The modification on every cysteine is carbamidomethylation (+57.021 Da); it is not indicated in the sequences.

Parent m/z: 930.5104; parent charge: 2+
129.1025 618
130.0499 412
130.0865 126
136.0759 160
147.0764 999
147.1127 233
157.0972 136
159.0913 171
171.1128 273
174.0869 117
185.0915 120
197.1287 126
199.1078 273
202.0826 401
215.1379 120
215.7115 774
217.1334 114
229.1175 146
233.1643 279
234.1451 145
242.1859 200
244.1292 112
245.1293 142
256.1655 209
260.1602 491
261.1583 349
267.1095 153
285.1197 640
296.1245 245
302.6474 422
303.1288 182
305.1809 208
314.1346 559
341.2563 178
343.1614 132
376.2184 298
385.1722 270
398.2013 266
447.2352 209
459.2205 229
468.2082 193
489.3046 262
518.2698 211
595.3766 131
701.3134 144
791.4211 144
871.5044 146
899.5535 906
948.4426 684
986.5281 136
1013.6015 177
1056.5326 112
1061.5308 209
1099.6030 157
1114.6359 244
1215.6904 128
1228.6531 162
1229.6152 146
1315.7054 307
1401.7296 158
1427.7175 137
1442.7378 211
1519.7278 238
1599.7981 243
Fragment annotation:
y1 +K	147.1127
y2 +S	234.1451
y3 +A	305.1809
y4 +A	376.2184
y5 +L	489.3046
y9	899.5535
y10 +N	1013.6015
y11 +T	1114.6359
y12 +T	1215.6904
b2 +FL	261.1583
y1-H2O	129.1025
y1-NH3	130.0865
y16-H2O^2	791.4211
a2	233.1643
int LAA	256.1655
int PTD-H2O	296.1245
int PTD	314.1346
int PTDA	385.1722
int PSLILA	595.3766
Peptide candidates:
1) FLPTDATTNPSLILAASK, probability 99%
Formula: C84H138N20O27
Calculated monoisotopic mass: 1859.0040 Da
Precursor mass error: +1.2 ppm
Explained intensity: 33%
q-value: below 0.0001
Source protein: Transaldolase (EmuJ_000092800, A0A087VYA8)
Protein's organism: Echinococcus multilocularis
Precursor neutral mass: 1859.006 Da
Residues the ladder does not order: F1-L2, P3-A6, P10-I13
Apparently also in the isolation window: NSTLQSEIDRINVELQ, 2+, precursor 929.98. Ions: y1 147.0764, b2 202.0826, y2 260.1602, b3 303.1288, y8 986.5281, y9 1099.6030, y10 1228.6531, b14 1599.7981

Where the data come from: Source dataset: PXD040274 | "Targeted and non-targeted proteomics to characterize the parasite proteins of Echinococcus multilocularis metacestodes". Organism of origin: Echinococcus multilocularis. Recorded for this sample: material: metacestode vesicle tissue; method: nanoLC C18, Q Exactive, data-dependent label-free. Digestion was done with trypsin. These are HCD spectra.